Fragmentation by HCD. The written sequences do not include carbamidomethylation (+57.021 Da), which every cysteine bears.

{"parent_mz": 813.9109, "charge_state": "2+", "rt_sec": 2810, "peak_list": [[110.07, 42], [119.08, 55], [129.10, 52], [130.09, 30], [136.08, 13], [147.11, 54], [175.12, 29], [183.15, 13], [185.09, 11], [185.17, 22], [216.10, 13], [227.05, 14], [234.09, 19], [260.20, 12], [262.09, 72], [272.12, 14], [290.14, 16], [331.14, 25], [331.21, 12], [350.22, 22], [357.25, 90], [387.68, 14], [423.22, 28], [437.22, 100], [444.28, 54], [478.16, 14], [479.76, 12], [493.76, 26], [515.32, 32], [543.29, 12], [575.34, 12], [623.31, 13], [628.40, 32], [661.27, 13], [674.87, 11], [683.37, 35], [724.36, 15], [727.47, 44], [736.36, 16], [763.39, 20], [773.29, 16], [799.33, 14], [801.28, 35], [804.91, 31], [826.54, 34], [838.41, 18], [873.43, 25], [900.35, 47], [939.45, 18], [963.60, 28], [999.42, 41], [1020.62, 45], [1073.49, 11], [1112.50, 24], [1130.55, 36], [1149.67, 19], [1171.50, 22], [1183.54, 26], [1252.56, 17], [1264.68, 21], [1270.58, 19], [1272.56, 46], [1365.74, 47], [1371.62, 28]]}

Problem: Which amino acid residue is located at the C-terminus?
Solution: Residue: lysine (K).

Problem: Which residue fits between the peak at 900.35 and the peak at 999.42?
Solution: The interval measures 99.07 and matches valine (V), residue mass 99.07.

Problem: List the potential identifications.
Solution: TCTDEGHVVLASPLK
Confidence: 99%
Lower-ranked matches: n/a

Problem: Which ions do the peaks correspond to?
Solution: imm(H) = 110.07; y1-H2O = 129.10; y1-NH3 = 130.09; y1 = 147.11; int. SP = 185.09; a2 = 234.09; y2 = 260.20; b2 = 262.09; y3 = 357.25; y4 = 444.28; b4 = 478.16; y5 = 515.32; y11 2+ = 575.34; y6 = 628.40; y13 2+ = 683.37; y7 = 727.47; y14 2+ = 763.39; a7 = 773.29; b7 = 801.28; parent-H2O 2+ = 804.91; y8 = 826.54; b8 = 900.35; y9 = 963.60; b9 = 999.42; y10 = 1020.62; b10 = 1112.50; y11 = 1149.67; b11 = 1183.54; b12-H2O = 1252.56; y12 = 1264.68; b12 = 1270.58; y13 = 1365.74

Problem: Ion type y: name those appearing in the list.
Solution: y1, y2, y3, y4, y5, y6, y7, y8, y9, y10, y11, y12, y13 and y14.